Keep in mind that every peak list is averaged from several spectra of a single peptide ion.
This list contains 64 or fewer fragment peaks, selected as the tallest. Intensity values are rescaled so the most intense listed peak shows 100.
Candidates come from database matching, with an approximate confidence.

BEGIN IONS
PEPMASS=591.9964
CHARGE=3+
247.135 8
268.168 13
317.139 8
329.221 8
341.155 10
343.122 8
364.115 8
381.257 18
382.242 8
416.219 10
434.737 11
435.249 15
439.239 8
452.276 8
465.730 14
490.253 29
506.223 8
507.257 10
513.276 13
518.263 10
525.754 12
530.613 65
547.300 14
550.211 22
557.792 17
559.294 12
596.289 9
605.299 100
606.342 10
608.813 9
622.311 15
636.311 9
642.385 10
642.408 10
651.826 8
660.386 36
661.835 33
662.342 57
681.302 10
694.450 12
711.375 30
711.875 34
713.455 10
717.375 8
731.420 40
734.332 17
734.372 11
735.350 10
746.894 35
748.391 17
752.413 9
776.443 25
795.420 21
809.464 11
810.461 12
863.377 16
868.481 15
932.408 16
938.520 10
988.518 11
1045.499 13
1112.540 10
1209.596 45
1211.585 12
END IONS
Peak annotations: y5 at 547.30, y6 at 660.39, y7 at 731.42, y8 at 868.48, y8++ at 434.74, y10 at 1112.54, y11 at 1209.60, y11++ at 605.30, y12++ at 661.84, y13++ at 711.38, y14++ at 746.89, y15++ at 795.42, y15+++ at 530.61, b5 at 452.28, b11++ at 557.79, y3-H2O at 329.22, y6-H2O at 642.39, y9-H2O++ at 490.25, y11-H2O++ at 596.29, b10-H2O++ at 513.28, int(PDEHA) at 550.21, y13++ 13C at 711.88
Ranking:
1) LAPAVLPDEHALAESIK (confidence 99%)
Mods: none | Chemical formula: C80H132N20O25 | Calculated monoisotopic mass: 1772.9672 Da | Backbone bonds with an ion: 10 of 16

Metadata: Material from Zea mays was analysed. Dissociation method: CID.